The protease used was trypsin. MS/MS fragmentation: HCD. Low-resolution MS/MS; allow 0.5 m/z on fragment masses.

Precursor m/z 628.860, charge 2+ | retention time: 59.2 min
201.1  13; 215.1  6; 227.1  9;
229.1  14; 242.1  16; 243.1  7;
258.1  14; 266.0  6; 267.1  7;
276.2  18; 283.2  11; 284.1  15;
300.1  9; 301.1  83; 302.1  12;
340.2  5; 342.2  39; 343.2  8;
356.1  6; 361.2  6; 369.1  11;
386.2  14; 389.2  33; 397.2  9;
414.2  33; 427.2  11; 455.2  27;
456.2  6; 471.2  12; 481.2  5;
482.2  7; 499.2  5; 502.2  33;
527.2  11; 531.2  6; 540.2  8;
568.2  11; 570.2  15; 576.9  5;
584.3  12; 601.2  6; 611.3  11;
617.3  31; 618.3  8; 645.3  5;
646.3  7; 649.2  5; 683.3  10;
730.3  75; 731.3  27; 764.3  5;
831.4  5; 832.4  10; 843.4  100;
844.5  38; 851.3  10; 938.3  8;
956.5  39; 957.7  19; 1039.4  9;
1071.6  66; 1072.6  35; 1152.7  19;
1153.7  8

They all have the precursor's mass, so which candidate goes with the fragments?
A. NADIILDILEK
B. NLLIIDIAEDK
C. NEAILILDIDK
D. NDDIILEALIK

A.

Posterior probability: 99%
Fragment matches: 258.1 y2-H2O | 276.2 y2 | 283.2 b3-H2O | 284.1 b3-NH3 | 300.1 y5-H2O^2 | 301.1 b3 | 386.2 a4 | 389.2 y3 | 397.2 b4-NH3 | 414.2 b4 | 499.2 a5 | 502.2 y4 | 527.2 b5 | 617.3 y5 | 618.3 y5+i | 730.3 y6 | 731.3 y6+i | 843.4 y7 | 844.5 y7+i | 851.3 b8-NH3 | 956.5 y8 | 957.7 y8+i | 1071.6 y9 | 1072.6 y9+i